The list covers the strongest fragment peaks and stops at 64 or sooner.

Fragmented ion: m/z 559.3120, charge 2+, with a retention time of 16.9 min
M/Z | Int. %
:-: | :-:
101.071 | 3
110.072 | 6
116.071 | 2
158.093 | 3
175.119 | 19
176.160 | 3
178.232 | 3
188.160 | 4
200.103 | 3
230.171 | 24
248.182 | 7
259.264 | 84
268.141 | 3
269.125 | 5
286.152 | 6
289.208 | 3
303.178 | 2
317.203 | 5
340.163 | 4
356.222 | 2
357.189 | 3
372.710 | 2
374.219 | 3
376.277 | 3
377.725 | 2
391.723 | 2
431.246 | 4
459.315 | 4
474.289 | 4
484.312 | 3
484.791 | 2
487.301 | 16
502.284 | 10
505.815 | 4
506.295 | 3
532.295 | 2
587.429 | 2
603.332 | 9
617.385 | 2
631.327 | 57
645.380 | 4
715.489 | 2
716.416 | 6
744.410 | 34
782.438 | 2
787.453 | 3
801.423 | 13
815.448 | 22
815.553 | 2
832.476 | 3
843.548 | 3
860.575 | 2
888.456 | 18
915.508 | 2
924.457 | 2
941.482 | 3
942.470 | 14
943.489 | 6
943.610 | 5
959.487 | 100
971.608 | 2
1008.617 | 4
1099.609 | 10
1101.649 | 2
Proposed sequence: (tmt)-SGGAELAQR (confidence 0.99)
Modified residues: a TMT 6/10/11-plex tag on the N-terminus
Formula: C43[13C]4H81N14[15N]O16
Monoisotopic mass: 1116.6090 Da
Precursor error: +0.4 ppm
Bonds covered: 7 of 8
Protein: Vegetative protein 296 (sufC, P80866)
Organism: Bacillus subtilis
Observed mass: 1116.609 Da
Order not fixed by the main ion series: none
Ions assigned:
175.12 y1
303.18 y2
487.30 y4
801.42 y8
317.20 b1
431.25 b3
502.28 b4
631.33 b5
744.41 b6
815.45 b7
158.09 y1-NH3
286.15 y2-NH3
357.19 y3-NH3
289.21 a1
474.29 a4
603.33 a5
716.42 a6
787.45 a7
101.07 immonium Q
230.17 whole tag

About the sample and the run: Material from Bacillus subtilis PY79 was analysed. Recorded for this sample: strain: PY79; material: mature spores; extract: high pH reversed-phase peptide fraction; fraction: 3. Enzyme: trypsin. Mass spectrometer: Orbitrap Fusion.